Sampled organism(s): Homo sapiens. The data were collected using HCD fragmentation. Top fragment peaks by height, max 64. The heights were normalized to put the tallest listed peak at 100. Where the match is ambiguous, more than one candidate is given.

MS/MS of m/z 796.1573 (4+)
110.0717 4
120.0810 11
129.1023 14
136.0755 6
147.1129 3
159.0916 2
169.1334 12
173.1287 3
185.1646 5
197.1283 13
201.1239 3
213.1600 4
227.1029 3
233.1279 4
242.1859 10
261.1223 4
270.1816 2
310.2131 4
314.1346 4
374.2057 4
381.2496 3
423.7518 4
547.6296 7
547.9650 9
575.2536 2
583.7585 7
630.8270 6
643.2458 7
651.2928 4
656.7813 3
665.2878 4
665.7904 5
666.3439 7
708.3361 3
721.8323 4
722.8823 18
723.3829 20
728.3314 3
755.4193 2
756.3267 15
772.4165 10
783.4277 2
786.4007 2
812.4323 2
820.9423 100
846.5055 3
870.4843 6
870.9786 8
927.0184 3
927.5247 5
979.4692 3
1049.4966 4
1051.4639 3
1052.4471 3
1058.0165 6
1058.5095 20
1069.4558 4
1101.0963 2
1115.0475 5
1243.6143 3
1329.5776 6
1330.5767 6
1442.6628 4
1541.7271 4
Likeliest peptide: FNDEHIPESPYLVPVIAPSDDARRLTVM
Probability correct: 0.90
Also possible: nothing close
Explained intensity: 80%
Species: Homo sapiens
Stretches of unproven order: F1-H5, P7-S9, P18-D21, A22-M28
Marked peaks: y15^2 at 820.94 | y13^2 M+1 at 723.38 | y13^2 at 722.88 | b6 at 756.33 | internal-VP at 197.13 | internal-VP-28 at 169.13 | immonium F at 120.08 | y14^2 at 772.42 | y15^3 M+1 at 547.97 | y16^2 M+1 at 870.98 | y15^3 at 547.63 | y12^2 at 666.34 | b5 at 643.25 | b10^2 at 583.76 | y16^2 at 870.48 | b11 M+1 at 1330.58 | b11 at 1329.58 | immonium Y at 136.08 | y11^2 at 630.83 | b11^2 M+1 at 665.79 | y17^2 M+1 at 927.52 | internal-LV-28 at 185.16 | internal-PES at 314.13 | b12^2 at 721.83 | b12 at 1442.66 | internal-PY at 261.12 | immonium H at 110.07 | internal-PYL at 374.21 | b13 at 1541.73 | internal-PY-28 at 233.13 | b11^2 at 665.29 | internal-LVP at 310.21 | b9 at 1069.46 | y7^2 at 423.75 | internal-LV at 213.16 | y17^2 at 927.02 | internal-TV at 201.12 | a6 at 728.33 | y7 at 846.51 | internal-PVIA at 381.25 | b11-17^2 at 656.78 | y11-17 at 1243.61 | internal-TV-28 at 173.13 | internal-PE at 227.10 | y15-17^2 at 812.43